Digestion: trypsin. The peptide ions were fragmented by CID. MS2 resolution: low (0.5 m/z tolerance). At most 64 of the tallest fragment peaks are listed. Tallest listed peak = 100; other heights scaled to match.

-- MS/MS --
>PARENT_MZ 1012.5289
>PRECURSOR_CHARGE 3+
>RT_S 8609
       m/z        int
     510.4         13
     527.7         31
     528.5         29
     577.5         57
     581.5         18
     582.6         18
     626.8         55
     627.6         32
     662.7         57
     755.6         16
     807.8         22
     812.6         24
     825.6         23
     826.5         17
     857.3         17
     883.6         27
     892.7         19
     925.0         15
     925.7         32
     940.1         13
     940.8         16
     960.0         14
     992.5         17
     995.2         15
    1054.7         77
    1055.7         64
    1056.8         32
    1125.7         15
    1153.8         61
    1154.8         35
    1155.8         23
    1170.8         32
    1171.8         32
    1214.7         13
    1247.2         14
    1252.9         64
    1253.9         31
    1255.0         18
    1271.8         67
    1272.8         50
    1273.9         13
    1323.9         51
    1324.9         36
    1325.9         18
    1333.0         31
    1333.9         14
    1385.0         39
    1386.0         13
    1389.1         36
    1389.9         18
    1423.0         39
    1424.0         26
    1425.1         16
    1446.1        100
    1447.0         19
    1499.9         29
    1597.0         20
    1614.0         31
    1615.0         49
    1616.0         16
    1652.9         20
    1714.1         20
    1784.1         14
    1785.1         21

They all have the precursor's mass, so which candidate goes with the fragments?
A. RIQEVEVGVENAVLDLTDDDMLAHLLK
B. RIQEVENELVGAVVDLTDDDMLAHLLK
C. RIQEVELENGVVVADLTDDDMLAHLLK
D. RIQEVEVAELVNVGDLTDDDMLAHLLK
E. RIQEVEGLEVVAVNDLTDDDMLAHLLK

E: RIQEVEGLEVVAVNDLTDDDMLAHLLK.

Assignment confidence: confident
Peak annotations: b9+ (1054.7); y11+ (1271.8); b11+ (1252.9); y9+ (1055.7); b10+ (1153.8); b10++ (577.5); b12++ (662.7); b12+ (1323.9); y11+ iso1 (1272.8); b13+ (1423.0); y12+ (1385.0); b25++ (1389.1); b12+ iso1 (1324.9); b10+ iso1 (1154.8); y10+ (1170.8); y9+ iso1 (1056.8); b8+ (925.7); y14+ (1614.0); b11+ iso1 (1253.9); y13+ (1499.9); b13+ iso1 (1424.0); b7+ (812.6); y7+ (825.6); y14++ (807.8); y14-NH3+ (1597.0); y16++ (892.7); y5+ (581.5); y15++ (857.3); y8+ (940.8); b6+ (755.6); y16+ (1784.1); y12+ iso1 (1386.0); y4+ or b4-NH3+ (510.4)